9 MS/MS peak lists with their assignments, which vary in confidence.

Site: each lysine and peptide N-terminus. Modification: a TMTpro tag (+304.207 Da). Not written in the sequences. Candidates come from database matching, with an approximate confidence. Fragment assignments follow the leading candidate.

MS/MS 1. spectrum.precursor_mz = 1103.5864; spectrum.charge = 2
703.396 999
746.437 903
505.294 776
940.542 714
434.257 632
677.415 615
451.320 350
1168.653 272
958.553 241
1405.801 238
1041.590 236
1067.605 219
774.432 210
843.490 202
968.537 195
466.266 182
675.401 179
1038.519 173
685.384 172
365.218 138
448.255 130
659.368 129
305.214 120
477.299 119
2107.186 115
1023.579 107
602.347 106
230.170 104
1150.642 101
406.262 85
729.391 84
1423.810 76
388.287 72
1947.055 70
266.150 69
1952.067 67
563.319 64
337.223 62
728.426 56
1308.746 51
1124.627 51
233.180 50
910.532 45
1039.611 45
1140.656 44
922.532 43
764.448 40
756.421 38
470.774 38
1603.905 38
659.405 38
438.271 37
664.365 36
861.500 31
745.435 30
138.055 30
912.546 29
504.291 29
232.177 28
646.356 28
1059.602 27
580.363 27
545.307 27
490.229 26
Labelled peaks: y1 = 451.320 | y2 = 580.363 | y3 = 677.415 | y6 = 1038.519 | b1 = 434.257 | b2 = 505.294 | b3 = 602.347 | b4 = 703.396 | b7 = 968.537 | b8 = 1067.605 | b9 = 1168.653 | y3-H2O = 659.405 | y4-H3PO4 = 746.437 | y5-H3PO4 = 843.490 | y6-H3PO4 = 940.542 | y7-H3PO4 = 1041.590 | y8-H3PO4 = 1140.656 | y10-H3PO4 = 1308.746 | y11-H3PO4 = 1405.801 | y13-H3PO4 = 1603.905 | b4-H2O = 685.384 | b9-H2O = 1150.642 | a1 = 406.262 | a2 = 477.299 | a4 = 675.401 | a8 = 1039.611 | int PPA = 266.150 | int PPAV = 365.218 | int PPAVT = 466.266 | int PTPPAV = 563.319 | cleaved tag = 305.214
Match: EAPTPPAVTPPS[+79.9663]PEK
Confidence in the match: very strong
Chemical formula: C84[13C]14H159N18[15N]4O32P; Theoretical neutral mass: 2205.1579 Da

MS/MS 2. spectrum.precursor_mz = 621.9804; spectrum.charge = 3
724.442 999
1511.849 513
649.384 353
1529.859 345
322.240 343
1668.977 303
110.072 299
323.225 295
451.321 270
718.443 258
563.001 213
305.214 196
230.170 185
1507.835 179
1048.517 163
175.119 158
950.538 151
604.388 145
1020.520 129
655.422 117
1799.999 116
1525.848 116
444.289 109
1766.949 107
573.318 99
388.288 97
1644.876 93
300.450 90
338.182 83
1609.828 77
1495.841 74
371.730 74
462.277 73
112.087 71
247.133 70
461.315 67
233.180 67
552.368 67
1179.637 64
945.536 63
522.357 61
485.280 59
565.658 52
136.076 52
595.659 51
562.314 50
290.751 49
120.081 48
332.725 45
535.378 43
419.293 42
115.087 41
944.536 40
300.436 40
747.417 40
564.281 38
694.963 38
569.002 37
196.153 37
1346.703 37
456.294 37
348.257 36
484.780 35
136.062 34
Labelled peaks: y1 = 451.321 | y2 = 552.368 | b1 = 461.315 | b3 = 655.422 | b6 = 1048.517 | y4-H3PO4 = 718.443 | y6-H3PO4 = 944.536 | b4-H3PO4 = 724.442 | b6-H3PO4 = 950.538 | b7-H2O++ = 564.281 | a6 = 1020.520 | imm(R-NH3) = 112.087 | cleaved tag = 305.214
Match: RPPS[+79.9663]PEPS[+79.9663]TK
Confidence in the match: strong
Chemical formula: C63[13C]14H130N16[15N]4O28P2; Theoretical neutral mass: 1862.9190 Da

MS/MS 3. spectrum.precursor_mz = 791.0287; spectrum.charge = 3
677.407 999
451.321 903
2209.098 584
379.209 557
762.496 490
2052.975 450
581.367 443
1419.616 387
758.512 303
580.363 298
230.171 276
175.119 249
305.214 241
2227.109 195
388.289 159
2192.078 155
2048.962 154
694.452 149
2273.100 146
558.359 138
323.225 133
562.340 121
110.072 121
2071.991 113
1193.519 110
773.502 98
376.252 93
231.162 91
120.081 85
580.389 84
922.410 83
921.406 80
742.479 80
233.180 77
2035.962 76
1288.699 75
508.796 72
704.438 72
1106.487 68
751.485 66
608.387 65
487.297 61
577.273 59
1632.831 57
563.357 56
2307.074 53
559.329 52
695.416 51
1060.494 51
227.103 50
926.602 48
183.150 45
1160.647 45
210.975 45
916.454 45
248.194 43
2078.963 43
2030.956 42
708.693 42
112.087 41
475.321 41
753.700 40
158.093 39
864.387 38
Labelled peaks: y1 = 175.119 | y3 = 379.209 | b1++ = 231.162 | b2 = 608.387 | b3 = 695.416 | y1-NH3 = 158.093 | y5-CH4SO = 577.273 | y8-CH4SO = 864.387 | y9-CH4SO = 921.406 | y11-CH4SO = 1106.487 | b3-H2O = 677.407 | b6-H2O++ = 508.796 | b8-H3PO4 = 1160.647 | b9-H3PO4 = 1288.699 | b13-H3PO4 = 1632.831 | a2 = 580.389 | imm(R-NH3) = 112.087 | imm(F) = 120.081 | cleaved tag = 305.214 | y9-CH4SO M+1 = 922.410
Match: RFSIPES[+79.9663]GQGGTEM[+15.9949]DGFR
Confidence in the match: moderate
Alternatives: RFSIPESGQGGT[+79.9663]EM[+15.9949]DGFR (very weak); RFS[+79.9663]IPESGQGGTEM[+15.9949]DGFR (very weak)
Same sequence; the site is what is uncertain.

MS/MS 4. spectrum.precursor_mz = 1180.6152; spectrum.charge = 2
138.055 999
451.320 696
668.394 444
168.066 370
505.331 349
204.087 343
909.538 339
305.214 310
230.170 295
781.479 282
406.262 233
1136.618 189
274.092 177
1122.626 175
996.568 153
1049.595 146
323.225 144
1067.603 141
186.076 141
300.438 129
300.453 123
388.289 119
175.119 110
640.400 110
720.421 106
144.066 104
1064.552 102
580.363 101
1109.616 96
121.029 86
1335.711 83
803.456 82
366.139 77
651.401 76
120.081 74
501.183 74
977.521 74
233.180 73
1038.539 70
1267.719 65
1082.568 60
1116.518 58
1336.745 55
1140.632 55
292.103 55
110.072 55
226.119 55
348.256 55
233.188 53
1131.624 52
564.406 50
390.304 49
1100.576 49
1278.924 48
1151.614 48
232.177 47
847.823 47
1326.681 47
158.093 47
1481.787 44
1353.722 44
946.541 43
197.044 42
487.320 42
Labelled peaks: y1 = 451.320 | y2 = 580.363 | y3 = 651.401 | b1 = 406.262 | b2 = 505.331 | b3 = 668.394 | b4 = 781.479 | b5 = 909.538 | b6 = 996.568 | b7 = 1067.603 | b9 = 1267.719 | y4-H3PO4 = 720.421 | y8-H3PO4 = 1082.568 | y11-H3PO4 = 1353.722 | y12-H3PO4 = 1481.787 | b2-H2O = 487.320 | b7-H2O = 1049.595 | b10-H2O = 1336.745 | a3 = 640.400 | parent-H3PO4++ = 1131.624 | cleaved tag = 305.214
Match: TVYLQSALSSSTS[+79.9663]AEK
Confidence in the match: weak
Alternatives: TVYLQSALSS[+79.9663]STSAEK (very weak); TVYLQSALSSS[+79.9663]TSAEK (very weak); TVYLQSALSSST[+79.9663]SAEK (very weak)
Same sequence; the site is what is uncertain.

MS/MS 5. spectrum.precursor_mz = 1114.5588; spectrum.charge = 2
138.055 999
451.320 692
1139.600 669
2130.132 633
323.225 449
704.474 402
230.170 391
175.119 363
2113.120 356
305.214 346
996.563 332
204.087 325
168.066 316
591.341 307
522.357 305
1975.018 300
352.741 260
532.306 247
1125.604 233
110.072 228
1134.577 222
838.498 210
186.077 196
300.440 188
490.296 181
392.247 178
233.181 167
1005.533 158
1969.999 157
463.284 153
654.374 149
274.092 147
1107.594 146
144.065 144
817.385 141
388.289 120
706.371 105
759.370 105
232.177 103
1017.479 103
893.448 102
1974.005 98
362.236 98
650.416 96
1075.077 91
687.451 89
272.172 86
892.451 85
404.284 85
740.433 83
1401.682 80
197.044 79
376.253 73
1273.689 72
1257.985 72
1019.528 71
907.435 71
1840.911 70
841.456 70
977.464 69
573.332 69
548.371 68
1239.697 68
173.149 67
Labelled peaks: y1 = 451.320 | y2 = 522.357 | y3 = 650.416 | y5 = 838.498 | y7 = 996.563 | y8 = 1125.604 | b1 = 392.247 | b2 = 463.284 | y8-H2O = 1107.594 | b3-H3PO4 = 532.306 | b5-H3PO4 = 706.371 | b6-H3PO4 = 892.451 | b7-H3PO4 = 1005.533 | b8-H3PO4 = 1134.577 | cleaved tag = 305.214
Match: SAS[+79.9663]SSWLEGTSTQAK
Confidence in the match: weak
Alternatives: SASS[+79.9663]SWLEGTSTQAK (very weak); SASSS[+79.9663]WLEGTSTQAK (very weak)
Same sequence; the site is what is uncertain.

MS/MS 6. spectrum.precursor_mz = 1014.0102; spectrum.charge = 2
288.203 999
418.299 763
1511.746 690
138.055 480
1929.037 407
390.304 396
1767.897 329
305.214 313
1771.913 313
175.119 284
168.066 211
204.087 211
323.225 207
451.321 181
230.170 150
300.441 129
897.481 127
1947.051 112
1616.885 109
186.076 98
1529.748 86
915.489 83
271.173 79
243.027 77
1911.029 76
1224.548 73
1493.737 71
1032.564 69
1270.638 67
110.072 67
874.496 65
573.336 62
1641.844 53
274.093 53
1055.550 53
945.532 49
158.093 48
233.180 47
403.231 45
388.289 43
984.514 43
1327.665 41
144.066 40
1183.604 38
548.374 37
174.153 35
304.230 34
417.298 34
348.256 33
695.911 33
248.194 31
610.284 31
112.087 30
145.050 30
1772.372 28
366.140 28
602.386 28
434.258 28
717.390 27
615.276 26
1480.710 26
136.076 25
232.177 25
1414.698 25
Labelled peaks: y1 = 175.119 | y2 = 288.203 | y3 = 403.231 | y5 = 573.336 | y7 = 717.390 | y9 = 915.489 | b1 = 418.299 | b3 = 602.386 | b7 = 874.496 | b8 = 945.532 | y1-NH3 = 158.093 | y9-H2O = 897.481 | y10-H3PO4 = 984.514 | y11-H3PO4 = 1055.550 | y13-H3PO4 = 1183.604 | y14-H3PO4 = 1270.638 | y15-H3PO4 = 1327.665 | y16-H3PO4 = 1414.698 | y17-H3PO4 = 1511.746 | b16-H3PO4 = 1641.844 | a1 = 390.304 | imm(R-NH3) = 112.087 | cleaved tag = 305.214
Match: LPSGSGAAS[+79.9663]PTGSAVDIR
Confidence in the match: moderate
Alternatives: LPSGSGAASPT[+79.9663]GSAVDIR (very weak)
Same sequence; the site is what is uncertain.

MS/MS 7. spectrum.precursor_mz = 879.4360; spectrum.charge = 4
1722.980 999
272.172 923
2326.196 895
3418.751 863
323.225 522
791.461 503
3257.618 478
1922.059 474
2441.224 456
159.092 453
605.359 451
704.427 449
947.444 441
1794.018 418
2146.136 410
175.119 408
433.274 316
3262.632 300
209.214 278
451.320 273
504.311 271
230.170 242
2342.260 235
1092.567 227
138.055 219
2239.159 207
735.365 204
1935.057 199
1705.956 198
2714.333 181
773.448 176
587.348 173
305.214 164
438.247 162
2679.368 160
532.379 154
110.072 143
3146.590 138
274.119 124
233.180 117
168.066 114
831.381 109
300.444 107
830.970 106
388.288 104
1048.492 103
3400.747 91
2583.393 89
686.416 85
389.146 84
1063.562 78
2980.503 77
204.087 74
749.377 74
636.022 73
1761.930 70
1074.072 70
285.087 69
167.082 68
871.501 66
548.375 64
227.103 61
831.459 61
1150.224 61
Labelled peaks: y1 = 175.119 | y2 = 272.172 | b1 = 433.274 | b2 = 504.311 | b3 = 605.359 | b4 = 704.427 | b5 = 791.461 | b7 = 1092.567 | y4-H3PO4 = 438.247 | y15-H3PO4 = 1922.059 | b3-H2O = 587.348 | b4-H2O = 686.416 | b5-H2O = 773.448 | int SWD = 389.146 | imm(W) = 159.092 | cleaved tag = 305.214
Match: QATVSWDSGGSDEAPPKPSRPGYPS[+79.9663]PR
Confidence in the match: strong
Chemical formula: C138[13C]14H235N38[15N]4O51P; Theoretical neutral mass: 3513.7175 Da

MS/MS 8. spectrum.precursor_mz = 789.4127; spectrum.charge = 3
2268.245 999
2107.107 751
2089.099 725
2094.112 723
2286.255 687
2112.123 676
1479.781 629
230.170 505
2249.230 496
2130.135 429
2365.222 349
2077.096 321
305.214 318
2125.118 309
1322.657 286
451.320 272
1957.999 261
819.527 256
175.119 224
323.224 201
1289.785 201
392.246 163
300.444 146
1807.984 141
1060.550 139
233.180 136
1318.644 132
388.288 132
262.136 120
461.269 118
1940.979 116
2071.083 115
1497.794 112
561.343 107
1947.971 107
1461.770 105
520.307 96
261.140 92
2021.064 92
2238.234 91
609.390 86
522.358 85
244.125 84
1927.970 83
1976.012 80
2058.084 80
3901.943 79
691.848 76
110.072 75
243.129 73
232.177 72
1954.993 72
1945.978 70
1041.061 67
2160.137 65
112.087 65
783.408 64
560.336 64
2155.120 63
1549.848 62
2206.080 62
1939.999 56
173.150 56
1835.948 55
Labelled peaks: y1 = 451.320 | y2 = 522.358 | y3 = 609.390 | y5 = 819.527 | y9 = 1289.785 | y14 = 1807.984 | b1 = 392.246 | b2-H3PO4 = 461.269 | parent-H2O+++ = 783.408 | imm(R-NH3) = 112.087 | cleaved tag = 305.214
Match: SS[+79.9663]SSSQESLNRPLSAK
Confidence in the match: weak
Alternatives: SSS[+79.9663]SSQESLNRPLSAK (very weak); SSSS[+79.9663]SQESLNRPLSAK (very weak); SSSSS[+79.9663]QESLNRPLSAK (very weak)
Same sequence; the site is what is uncertain.

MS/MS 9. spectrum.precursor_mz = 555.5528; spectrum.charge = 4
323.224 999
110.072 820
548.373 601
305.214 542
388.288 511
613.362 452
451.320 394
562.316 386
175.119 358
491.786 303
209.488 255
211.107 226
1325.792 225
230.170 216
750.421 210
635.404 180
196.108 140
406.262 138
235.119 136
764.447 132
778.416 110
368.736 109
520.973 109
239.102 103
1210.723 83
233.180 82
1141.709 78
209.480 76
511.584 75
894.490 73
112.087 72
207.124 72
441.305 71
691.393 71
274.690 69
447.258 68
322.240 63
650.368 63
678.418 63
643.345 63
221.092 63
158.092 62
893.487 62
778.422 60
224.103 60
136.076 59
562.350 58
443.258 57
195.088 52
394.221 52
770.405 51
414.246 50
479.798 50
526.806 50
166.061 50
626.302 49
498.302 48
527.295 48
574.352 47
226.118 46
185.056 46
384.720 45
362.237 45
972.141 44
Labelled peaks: y1 = 451.320 | y2 = 548.373 | y2++ = 274.690 | y3 = 635.404 | y4 = 764.447 | y5 = 893.487 | y6 = 1325.792 | b1 = 406.262 | b3-H3PO4 = 562.316 | int KEE = 691.393 | int KEES = 778.422 | imm(H) = 110.072 | cleaved tag = 305.214
Match: TSS[+79.9663]PHKEESPK
Confidence in the match: moderate
Alternatives: TS[+79.9663]SPHKEESPK (very weak)
Same sequence; the site is what is uncertain.

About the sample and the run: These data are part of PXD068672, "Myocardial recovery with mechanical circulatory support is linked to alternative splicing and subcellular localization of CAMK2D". Biological source: Homo sapiens. Peptides were produced with trypsin as the protease. The mass spectrometer was Q Exactive HF-X. These are deconvoluted peaks, so an ion of higher charge, the precursor included, can appear at its 1+ m/z.